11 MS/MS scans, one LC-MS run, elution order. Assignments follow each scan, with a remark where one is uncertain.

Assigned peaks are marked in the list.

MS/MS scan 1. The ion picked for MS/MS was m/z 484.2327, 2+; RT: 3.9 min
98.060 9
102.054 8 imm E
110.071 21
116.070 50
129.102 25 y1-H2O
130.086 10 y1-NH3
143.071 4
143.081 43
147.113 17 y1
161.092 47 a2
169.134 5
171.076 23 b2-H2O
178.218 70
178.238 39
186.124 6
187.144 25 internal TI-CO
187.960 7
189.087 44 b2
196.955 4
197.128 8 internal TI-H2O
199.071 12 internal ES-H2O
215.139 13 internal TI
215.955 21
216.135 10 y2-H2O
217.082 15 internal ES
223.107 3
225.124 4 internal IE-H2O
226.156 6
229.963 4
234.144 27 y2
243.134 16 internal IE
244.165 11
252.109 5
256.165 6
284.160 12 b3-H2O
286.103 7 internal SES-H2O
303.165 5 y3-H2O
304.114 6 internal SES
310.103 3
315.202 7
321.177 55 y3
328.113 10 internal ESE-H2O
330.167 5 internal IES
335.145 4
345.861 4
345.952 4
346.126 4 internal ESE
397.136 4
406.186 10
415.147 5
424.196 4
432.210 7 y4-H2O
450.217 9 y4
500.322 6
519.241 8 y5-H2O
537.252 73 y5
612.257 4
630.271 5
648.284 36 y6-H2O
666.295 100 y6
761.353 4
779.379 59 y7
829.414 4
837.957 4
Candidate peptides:
1. STIESESSK (0.99)

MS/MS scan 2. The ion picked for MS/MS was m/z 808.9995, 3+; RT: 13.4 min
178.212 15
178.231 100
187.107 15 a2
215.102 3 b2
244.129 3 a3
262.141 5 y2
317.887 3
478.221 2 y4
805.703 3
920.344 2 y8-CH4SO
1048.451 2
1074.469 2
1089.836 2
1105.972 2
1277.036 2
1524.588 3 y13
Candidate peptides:
1. DVGEDKEQPEADKM(+15.99)DEDTDDK (0.60)

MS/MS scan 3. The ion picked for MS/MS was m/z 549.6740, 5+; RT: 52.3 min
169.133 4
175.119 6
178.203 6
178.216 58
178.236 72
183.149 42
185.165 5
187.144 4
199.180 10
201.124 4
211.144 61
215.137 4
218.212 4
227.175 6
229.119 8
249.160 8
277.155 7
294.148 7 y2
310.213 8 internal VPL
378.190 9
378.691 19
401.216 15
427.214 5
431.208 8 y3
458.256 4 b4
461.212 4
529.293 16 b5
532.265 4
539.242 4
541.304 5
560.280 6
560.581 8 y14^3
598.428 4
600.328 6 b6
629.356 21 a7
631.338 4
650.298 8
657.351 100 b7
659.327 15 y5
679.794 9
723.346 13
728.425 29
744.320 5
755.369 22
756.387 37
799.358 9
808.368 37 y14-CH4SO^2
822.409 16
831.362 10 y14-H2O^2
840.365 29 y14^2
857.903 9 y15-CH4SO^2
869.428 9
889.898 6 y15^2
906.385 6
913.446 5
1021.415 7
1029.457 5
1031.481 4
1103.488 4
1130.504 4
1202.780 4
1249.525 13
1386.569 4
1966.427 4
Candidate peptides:
1. RIMGAAGVPLVPGYHGHEQDIDHM(+15.99)K (0.90)

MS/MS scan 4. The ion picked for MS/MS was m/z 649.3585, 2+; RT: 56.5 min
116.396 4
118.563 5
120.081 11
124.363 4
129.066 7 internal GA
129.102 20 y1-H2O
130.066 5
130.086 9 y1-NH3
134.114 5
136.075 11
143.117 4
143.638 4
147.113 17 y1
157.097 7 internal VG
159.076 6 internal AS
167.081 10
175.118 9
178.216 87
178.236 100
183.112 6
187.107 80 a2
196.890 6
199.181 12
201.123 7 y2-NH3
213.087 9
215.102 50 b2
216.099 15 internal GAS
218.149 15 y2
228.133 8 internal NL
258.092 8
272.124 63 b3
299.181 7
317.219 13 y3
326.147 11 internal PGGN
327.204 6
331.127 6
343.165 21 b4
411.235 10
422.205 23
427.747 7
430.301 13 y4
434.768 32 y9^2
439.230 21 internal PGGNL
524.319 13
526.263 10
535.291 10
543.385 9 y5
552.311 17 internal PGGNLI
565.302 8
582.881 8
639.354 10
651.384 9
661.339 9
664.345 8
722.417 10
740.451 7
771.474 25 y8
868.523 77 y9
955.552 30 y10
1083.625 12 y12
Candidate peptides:
1. DVGASPGGNLIVAK (0.99)

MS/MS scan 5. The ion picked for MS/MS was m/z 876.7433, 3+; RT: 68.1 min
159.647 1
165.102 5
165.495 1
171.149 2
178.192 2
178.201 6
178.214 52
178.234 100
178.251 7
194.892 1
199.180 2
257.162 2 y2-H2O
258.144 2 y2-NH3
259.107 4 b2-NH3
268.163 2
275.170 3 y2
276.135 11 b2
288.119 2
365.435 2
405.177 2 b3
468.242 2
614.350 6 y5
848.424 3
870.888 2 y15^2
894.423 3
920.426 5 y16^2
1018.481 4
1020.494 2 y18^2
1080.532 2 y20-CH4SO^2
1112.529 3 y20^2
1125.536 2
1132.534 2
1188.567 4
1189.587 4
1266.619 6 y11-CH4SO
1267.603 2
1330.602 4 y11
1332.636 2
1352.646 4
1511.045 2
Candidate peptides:
1. FQEPSTVVGESHPM(+15.99)DVEEPLEQK (0.90)

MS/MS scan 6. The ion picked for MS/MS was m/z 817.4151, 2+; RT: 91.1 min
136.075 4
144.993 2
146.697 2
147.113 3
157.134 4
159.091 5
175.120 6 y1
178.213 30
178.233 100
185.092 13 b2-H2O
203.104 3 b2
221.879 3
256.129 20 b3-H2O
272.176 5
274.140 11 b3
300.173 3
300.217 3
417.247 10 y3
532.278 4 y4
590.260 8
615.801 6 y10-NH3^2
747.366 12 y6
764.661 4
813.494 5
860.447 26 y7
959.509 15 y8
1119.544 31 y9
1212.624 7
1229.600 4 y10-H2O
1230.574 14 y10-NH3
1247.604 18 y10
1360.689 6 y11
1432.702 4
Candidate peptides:
1. TTALQC(+57.02)VLNTDIER (0.99)

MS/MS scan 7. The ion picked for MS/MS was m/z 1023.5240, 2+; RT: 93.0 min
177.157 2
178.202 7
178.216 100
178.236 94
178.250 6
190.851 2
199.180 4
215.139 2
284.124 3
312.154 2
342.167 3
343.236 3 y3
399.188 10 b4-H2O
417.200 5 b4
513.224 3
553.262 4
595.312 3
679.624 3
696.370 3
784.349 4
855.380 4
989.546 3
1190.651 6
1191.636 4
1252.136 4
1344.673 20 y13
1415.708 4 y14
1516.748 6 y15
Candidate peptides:
1. SDLTITAPGETQAAEAFPVK (0.90)

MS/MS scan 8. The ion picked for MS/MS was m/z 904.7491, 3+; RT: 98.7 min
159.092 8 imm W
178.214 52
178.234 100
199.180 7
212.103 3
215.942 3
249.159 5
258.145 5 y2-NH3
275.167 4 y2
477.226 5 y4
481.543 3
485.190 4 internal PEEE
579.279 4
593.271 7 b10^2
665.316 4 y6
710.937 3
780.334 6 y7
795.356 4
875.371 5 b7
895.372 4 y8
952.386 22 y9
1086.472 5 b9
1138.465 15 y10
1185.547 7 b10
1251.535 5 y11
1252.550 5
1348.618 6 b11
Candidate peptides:
1. FDKPEEEPNVYLLWGDDSTSDQK (0.99)

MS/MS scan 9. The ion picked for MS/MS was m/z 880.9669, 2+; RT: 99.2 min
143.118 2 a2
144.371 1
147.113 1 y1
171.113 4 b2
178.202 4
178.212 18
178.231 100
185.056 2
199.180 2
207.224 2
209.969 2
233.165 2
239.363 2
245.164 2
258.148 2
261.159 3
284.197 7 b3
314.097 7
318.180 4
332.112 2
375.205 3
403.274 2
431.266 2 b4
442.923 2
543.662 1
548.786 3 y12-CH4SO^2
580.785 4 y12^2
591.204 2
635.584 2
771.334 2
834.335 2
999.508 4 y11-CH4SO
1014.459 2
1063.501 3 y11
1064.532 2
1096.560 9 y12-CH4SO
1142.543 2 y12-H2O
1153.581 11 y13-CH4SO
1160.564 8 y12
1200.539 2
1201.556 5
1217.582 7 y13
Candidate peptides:
1. GIIFLGPPASSM(+15.99)AALGDK (0.90)

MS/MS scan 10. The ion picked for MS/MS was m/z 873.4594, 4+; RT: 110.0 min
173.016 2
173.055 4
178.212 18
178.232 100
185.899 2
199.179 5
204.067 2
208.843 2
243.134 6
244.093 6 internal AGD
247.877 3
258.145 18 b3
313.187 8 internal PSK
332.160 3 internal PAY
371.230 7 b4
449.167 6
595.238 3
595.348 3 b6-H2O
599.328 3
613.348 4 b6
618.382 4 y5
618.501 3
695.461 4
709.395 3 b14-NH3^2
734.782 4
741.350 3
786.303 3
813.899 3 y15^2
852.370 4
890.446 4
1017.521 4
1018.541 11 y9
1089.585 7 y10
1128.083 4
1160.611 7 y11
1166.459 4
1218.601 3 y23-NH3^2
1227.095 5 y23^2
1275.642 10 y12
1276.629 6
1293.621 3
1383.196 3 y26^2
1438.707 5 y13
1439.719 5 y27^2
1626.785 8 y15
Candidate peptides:
1. SGLLLELPSKPTPTPAYVSTYDAAGDEVTKLEK (0.90)

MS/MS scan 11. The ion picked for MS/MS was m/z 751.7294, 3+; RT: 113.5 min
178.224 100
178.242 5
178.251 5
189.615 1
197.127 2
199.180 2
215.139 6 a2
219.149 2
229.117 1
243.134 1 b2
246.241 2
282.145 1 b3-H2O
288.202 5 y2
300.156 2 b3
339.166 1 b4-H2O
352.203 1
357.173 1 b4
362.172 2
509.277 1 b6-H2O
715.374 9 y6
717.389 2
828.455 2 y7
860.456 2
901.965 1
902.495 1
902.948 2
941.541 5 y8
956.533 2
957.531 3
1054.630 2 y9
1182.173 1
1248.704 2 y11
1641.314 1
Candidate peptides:
1. EIGGLGMLSM(+15.99)GHILIPQSDLR (0.45)
2. EIGGLGM(+15.99)LSMGHILIPQSDLR (0.45)

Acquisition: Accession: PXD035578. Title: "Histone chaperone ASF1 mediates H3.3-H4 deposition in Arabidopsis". Biological source: Arabidopsis thaliana. Sample details: strain: Col-0; method: IP-MS, 140 min gradient, Orbitrap. Protease for the digest: trypsin. Peptides were fragmented with HCD.